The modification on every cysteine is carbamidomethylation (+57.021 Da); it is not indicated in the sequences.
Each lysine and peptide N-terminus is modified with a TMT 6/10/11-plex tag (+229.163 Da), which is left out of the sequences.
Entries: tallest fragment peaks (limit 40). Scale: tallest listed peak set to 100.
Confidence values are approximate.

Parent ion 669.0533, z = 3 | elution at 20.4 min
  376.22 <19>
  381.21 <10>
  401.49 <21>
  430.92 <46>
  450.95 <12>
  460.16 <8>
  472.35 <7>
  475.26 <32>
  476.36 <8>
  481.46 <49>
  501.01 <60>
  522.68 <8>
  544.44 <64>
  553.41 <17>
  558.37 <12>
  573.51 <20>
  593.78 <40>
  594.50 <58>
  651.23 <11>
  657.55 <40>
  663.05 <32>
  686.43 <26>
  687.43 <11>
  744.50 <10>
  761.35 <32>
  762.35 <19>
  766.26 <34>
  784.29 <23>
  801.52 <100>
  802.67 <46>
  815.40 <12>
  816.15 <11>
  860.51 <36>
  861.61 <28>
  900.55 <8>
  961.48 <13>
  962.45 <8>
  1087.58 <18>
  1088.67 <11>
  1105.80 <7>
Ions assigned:
- y1, 376.22
- y2, 475.26
- y3, 558.37
- y4, 686.43
- y5, 801.52
- y5²⁺, 401.49
- y6, 900.55
- y6²⁺, 450.95
- y8²⁺, 522.68
- y9²⁺, 573.51
- b5, 761.35
- b5²⁺, 381.21
- b6, 860.51
- b7, 961.48
- b7²⁺, 481.46
- b9²⁺, 553.41
- b13²⁺, 766.26
- b14²⁺, 815.40
- b7-H2O²⁺, 472.35
- b8-H2O²⁺, 501.01
- b9-H2O, 1087.58
- b9-H2O²⁺, 544.44
- b10-H2O²⁺, 593.78
- b11-H2O²⁺, 651.23
- prec-H2O³⁺, 663.05
- y2 iso1, 476.36
- y4 iso1, 687.43
- b5 iso1, 762.35
- b7 iso1, 962.45
- b9-H2O iso1, 1088.67
Proposed sequence: TAPYVVTGSVDQT(-18.01)VK
Assignment confidence: 50%
Other possibilities: TAPYVVTGSVD(-18.01)QTVK, probability 40%
Too few site-determining ions to place the modification firmly.
Protein match: Platelet-activating factor acetylhydrolase IB subunit beta (PAFAH1B1, P43034)
Residues: 391-405
Taxon: Homo sapiens
Neutral mass: 2004.138 Da

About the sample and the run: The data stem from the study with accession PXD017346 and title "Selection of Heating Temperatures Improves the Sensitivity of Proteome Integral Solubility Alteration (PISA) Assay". The sample originates from Homo sapiens. Recorded for this sample: material: cell line lysate. Enzyme: trypsin. Acquisition: CID on Orbitrap Fusion. Fragment m/z values are accurate only to about 0.5.